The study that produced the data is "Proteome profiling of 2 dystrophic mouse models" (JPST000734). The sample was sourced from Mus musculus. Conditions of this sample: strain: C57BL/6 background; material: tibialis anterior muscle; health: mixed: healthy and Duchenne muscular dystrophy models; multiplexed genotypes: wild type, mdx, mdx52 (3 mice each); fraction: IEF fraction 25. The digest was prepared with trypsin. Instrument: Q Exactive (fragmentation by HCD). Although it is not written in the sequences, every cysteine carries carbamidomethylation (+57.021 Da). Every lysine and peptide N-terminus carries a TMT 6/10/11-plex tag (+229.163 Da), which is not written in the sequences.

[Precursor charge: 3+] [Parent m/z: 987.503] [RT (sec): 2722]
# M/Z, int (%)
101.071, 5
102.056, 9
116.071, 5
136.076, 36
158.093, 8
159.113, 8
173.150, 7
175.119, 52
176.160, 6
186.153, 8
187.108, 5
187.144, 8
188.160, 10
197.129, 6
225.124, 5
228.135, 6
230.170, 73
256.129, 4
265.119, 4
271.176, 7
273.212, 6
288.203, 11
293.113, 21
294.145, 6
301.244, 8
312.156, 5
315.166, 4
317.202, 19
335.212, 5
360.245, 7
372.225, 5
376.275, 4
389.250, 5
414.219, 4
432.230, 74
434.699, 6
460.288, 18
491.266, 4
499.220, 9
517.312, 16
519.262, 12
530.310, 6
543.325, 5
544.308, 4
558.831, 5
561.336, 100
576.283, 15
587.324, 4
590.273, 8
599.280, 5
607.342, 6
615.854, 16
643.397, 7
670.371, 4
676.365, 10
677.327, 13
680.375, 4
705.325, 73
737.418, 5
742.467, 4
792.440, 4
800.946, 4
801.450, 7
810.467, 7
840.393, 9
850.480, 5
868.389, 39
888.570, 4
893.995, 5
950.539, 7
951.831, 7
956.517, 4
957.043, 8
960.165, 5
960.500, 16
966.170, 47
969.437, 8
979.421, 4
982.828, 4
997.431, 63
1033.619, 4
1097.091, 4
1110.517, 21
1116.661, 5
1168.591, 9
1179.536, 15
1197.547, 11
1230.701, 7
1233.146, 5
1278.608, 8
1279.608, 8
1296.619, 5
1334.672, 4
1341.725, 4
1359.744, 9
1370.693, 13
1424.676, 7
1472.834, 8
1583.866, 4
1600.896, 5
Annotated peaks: 175.119 y1 | 288.203 y2 | 389.250 y3 | 460.288 y4 | 561.336 y5 | 676.365 y6 | 1033.619 y7 | 517.312 y7^2 | 317.202 b1 | 432.230 b2 | 519.262 b3 | 576.283 b4 | 705.325 b5 | 868.389 b6 | 997.431 b7 | 1110.517 b8 | 1197.547 b9 | 1296.619 b10 | 1424.676 b11 | 158.093 y1-NH3 | 271.176 y2-NH3 | 372.225 y3-NH3 | 543.325 y5-H2O | 544.308 y5-NH3 | 1116.661 y8-CH4SO | 1230.701 y9-CH4SO | 1359.744 y10-CH4SO | 1472.834 y11-CH4SO | 1600.896 y12-CH4SO | 414.219 b2-H2O | 979.421 b7-H2O | 1179.536 b9-H2O | 1278.608 b10-H2O | 491.266 a3 | 677.327 a5 | 840.393 a6 | 969.437 a7 | 966.170 precursor-CH4SO^3 | 159.113 internal SV-CO | 187.108 internal SV | 228.135 internal VQ | 265.119 internal EY-CO | 293.113 internal EY | 315.166 internal SVQ | 101.071 Q immonium | 102.056 E immonium | 136.076 Y immonium | 230.170 tag ion | 1279.608 b10-H2O 13C
Candidate: SDSGEYELSVQIENM(+15.99)KDTATIR (high, 99%)
Modifications: oxidation on M15; Molecular formula: C119[13C]8H208N30[15N]2O46S; Monoisotopic mass: 2959.4850 Da; Backbone bonds with an ion: 18 of 21; Source protein: Myosin-binding protein C, fast-type (Mybpc2, Q5XKE0); Residues: 900-921; Species: Mus musculus; Neutral mass: 2959.487 Da; Stretches of unproven order: I12-M15